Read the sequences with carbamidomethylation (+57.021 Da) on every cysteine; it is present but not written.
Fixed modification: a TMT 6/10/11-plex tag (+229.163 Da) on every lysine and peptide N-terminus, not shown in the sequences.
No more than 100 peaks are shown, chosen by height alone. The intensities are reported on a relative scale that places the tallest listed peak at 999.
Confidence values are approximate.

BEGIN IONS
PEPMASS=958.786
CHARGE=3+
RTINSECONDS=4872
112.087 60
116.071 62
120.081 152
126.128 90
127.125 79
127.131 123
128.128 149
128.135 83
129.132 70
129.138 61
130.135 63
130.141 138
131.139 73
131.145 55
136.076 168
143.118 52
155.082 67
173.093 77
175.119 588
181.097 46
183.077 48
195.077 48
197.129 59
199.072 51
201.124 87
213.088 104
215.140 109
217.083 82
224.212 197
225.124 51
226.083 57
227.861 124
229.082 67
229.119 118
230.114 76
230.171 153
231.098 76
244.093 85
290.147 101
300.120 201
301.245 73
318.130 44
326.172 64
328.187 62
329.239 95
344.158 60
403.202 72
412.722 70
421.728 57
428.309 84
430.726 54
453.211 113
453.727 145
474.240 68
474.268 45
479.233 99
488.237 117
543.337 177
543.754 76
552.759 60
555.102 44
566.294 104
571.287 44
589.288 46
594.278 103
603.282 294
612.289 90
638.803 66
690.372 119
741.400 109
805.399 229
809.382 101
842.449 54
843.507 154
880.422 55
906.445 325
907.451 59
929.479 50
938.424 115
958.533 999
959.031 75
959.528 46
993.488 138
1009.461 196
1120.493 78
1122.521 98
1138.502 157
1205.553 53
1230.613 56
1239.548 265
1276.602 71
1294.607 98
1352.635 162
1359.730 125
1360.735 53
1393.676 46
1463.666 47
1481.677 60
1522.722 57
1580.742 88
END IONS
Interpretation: VVDM(ox)DTSETAVELTEAENELYDR - 0.99
PTMs: oxidation on M4; Chemical formula: C117[13C]4H193N28[15N]O49S; Theoretical neutral mass: 2873.3327 Da; Backbone bonds with an ion: 20 of 22; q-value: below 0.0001; Precursor neutral mass: 2873.336 Da; Order not shown by the fragments: T9-A10, N18-E19
What each peak is:
immonium R-NH3: 112.087
reporter ion: 126.128
reporter ion: 127.125
reporter ion: 127.131
reporter ion: 128.128
reporter ion: 128.135
reporter ion: 129.132
reporter ion: 129.138
reporter ion: 130.135
reporter ion: 130.141
reporter ion: 131.139
reporter ion: 131.145
immonium Y: 136.076
internal TA-H2O: 155.082
internal TA: 173.093
y1: 175.119
internal LT-H2O: 197.129
internal DT-H2O: 199.072
internal VE-CO: 201.124
internal ET-H2O: 213.088
internal LT: 215.140
internal DT: 217.083
internal EN-H2O: 226.083
internal VE: 229.119
tag ion: 230.171
internal ET: 231.098
internal EN: 244.093
y2: 290.147
internal TSE-H2O: 300.120
a1: 301.245
internal TSE: 318.130
b1: 329.239
b2: 428.309
y3: 453.211
b3: 543.337
y4: 566.294
b4: 690.372
b5-CH4SO: 741.400
b5: 805.399
y6: 809.382
b6-CH4SO: 842.449
b6: 906.445
b6 isotope: 907.451
b7-CH4SO: 929.479
y7: 938.424
b7: 993.488
y8: 1009.461
y9-H2O: 1120.493
b8: 1122.521
y9: 1138.502
b9-H2O: 1205.553
b10-CH4SO: 1230.613
y10: 1239.548
b10-H2O: 1276.602
b10: 1294.607
y11: 1352.635
b11: 1393.676
y12-H2O: 1463.666
y12: 1481.677
b12: 1522.722
y13: 1580.742

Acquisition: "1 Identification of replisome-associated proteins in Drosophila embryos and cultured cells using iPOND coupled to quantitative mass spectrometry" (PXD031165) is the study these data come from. The sample was prepared from Drosophila melanogaster. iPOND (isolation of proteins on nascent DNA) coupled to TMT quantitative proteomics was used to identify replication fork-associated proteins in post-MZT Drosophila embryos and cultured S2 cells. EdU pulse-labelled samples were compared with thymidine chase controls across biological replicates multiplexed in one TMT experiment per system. Recorded for this sample: extract: iPOND streptavidin pull-down of EdU-labelled nascent chromatin; multiplexed conditions: EdU pulse and thymidine chase replicates. Proteolysis was carried out with trypsin. Fragmentation | HCD.